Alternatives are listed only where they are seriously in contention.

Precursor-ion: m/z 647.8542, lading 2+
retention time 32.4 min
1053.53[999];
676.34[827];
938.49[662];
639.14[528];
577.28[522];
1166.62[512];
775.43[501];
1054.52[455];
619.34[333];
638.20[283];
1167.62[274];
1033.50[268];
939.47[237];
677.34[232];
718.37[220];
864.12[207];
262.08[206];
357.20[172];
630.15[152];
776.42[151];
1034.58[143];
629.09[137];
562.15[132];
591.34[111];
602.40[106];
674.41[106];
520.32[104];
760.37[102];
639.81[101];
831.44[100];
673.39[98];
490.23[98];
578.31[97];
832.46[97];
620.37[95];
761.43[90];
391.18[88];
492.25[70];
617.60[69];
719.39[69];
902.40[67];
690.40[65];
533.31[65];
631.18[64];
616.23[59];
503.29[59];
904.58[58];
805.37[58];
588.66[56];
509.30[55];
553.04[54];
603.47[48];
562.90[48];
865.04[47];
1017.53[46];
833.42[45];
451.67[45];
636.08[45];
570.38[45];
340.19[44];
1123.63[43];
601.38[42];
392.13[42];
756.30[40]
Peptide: KIDYVVSVESR [secure]
Molecular formula: C57H95N15O19; Monoisotopic mass: 1293.6929 Da; Precursor error: +0.8 ppm; Explained intensity: 78%; Backbone bonds with an ion: 9 of 10; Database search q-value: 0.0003; Measured neutral mass: 1293.694 Da; Order taken from the database: S10-R11
What each peak is: y_2 = 262.08, y_3 = 391.18, y_4 = 490.23, y_5 = 577.28, y_6 = 676.34, y_7 = 775.43, y_8 = 938.49, y_9 = 1053.53, y_10 = 1166.62, b_3 = 357.20, b_4 = 520.32, b_5 = 619.34, b_6 = 718.37, b_7 = 805.37, b_8 = 904.58, b_9 = 1033.50, b_3-17 = 340.19, b_4-17 = 503.29, b_5-18 = 601.38, b_5-17 = 602.40, a_4 = 492.25, a_5 = 591.34, a_6 = 690.40, parent-18^2 = 639.14, parent-17^2 = 639.81, y_5 13C = 578.31, b_5-17 13C = 603.47, b_5 13C = 620.37, y_6 13C = 677.34, b_6 13C = 719.39, y_7 13C = 776.42, y_8 13C = 939.47, b_9 13C = 1034.58, y_9 13C = 1054.52, y_10 13C = 1167.62

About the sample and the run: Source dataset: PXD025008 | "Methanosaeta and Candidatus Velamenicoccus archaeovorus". The sample: run type: fraction series; organism: Methanosaeta and Candidatus Velamenicoccus archaeovorus (enrichment culture); material: cells; medium: methanogenic medium with limonene as carbon source; fraction: gel slice 10. Protease: trypsin. Precursors were fragmented using CID; instrument: LTQ Orbitrap Velos. MS2 resolution: low (0.5 m/z tolerance).